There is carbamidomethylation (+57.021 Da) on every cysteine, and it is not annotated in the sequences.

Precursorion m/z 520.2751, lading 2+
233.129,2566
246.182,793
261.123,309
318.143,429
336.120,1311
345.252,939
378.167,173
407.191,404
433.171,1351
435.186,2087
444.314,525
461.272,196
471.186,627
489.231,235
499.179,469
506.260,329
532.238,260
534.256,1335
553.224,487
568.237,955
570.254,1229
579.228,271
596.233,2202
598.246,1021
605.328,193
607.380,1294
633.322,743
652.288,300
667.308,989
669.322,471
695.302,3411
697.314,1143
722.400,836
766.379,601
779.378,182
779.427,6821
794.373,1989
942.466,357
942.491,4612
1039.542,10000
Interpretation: PYGDYVVVK
Chance of being right: 99%
PTMs: none; Molecular formula: C50H74N10O14; Calculated monoisotopic mass: 1038.5386 Da; Precursor mass error: -2.8 ppm; Matched intensity: 82%; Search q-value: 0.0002; Cleavage: one end was not made by the enzyme
Peak annotations: a2 233.129, y2 246.182, b2 261.123, b3 318.143, YGD internal 336.120, y3 345.252, DYV internal 378.167, b4 433.171, GDYV internal 435.186, y4 444.314, YVVV internal 461.272, YGDY internal 499.179, a5 568.237, b5 596.233, y5 607.380, a6 667.308, b6 695.302, y6 722.400, a7 766.379, y7 779.427, b7 794.373, y8 942.491, parent 1039.542

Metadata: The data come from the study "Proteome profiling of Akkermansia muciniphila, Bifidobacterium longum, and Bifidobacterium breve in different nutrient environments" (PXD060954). This sample is of Akkermansia muciniphila ATCC BAA-835 origin. Sample conditions: strain: ATCC BAA-835; treatment: monoculture; medium: BHI base medium; material: cell pellet; time: 24 h. Digestion protease: trypsin. Instrument = timsTOF Pro.